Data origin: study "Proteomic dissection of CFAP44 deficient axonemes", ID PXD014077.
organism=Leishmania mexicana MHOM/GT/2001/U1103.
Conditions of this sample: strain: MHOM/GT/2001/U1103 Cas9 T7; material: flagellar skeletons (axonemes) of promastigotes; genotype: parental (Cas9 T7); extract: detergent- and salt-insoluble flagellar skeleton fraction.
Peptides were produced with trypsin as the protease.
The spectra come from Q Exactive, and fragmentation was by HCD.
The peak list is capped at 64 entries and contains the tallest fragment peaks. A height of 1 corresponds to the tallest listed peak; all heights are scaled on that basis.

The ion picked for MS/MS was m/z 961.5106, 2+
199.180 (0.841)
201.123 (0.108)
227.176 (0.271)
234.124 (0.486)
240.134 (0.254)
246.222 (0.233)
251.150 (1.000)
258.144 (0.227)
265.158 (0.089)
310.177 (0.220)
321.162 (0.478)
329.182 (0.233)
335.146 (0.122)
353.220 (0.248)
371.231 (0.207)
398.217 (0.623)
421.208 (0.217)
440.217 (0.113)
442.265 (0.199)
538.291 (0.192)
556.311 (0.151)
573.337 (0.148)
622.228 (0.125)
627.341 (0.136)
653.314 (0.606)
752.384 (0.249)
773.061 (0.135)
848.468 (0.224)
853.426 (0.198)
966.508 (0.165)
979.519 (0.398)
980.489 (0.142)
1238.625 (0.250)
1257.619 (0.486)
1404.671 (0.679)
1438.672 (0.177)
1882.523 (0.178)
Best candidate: IIGSLAEGSQLTVDVEYK
Chance of being right: 99%
Could also be: none close
Chemical formula: C85H140N20O30
Mass error: +1.2 ppm
Intensity explained: 42%
Protein match: Uncharacterized protein (LMXM_31_3010, E9B384)
Location: 550-567
Ion assignments: a2 at 199.180, b2 at 227.176, IGS-H2O internal at 240.134, IGS internal at 258.144, y2 at 310.177, SQL internal at 329.182, b4-H2O at 353.220, b4 at 371.231, y3-H2O at 421.208, QLTV internal at 442.265, y4 at 538.291, y5 at 653.314, y6 at 752.384, y7 at 853.426, y8 at 966.508, y11 at 1238.625